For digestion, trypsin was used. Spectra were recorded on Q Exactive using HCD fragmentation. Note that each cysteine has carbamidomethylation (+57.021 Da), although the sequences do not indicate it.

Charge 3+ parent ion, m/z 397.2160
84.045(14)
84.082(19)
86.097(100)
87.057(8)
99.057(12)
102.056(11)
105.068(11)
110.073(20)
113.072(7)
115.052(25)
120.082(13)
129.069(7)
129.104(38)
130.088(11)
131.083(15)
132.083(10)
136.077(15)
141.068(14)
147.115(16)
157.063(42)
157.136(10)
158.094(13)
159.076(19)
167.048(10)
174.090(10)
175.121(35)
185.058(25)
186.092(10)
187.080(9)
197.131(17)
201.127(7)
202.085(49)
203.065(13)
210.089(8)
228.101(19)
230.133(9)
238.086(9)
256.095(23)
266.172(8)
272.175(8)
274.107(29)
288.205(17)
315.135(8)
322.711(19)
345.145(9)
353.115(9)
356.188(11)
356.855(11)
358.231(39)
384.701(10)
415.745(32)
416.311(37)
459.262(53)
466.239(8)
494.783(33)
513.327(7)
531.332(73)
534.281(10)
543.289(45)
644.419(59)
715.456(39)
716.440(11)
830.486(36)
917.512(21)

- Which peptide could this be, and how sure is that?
  SNASDALDKIR (prob. 99%)

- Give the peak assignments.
  175.121 = y1, 288.205 = y2, 531.332 = y4, 266.172 = y4^2, 644.419 = y5, 322.711 = y5^2, 715.456 = y6, 358.231 = y6^2, 830.486 = y7, 415.745 = y7^2, 917.512 = y8, 459.262 = y8^2, 494.783 = y9^2, 202.085 = b2, 158.094 = y1-NH3, 513.327 = y4-H2O, 543.289 = y10-NH3^2, 185.058 = b2-NH3, 256.095 = b3-NH3, 174.090 = a2, 186.092 = internal NA, 274.107 = internal ASD, 345.145 = internal ASDA, 84.082 = immonium K-NH3, 86.097 = immonium L/I, 87.057 = immonium N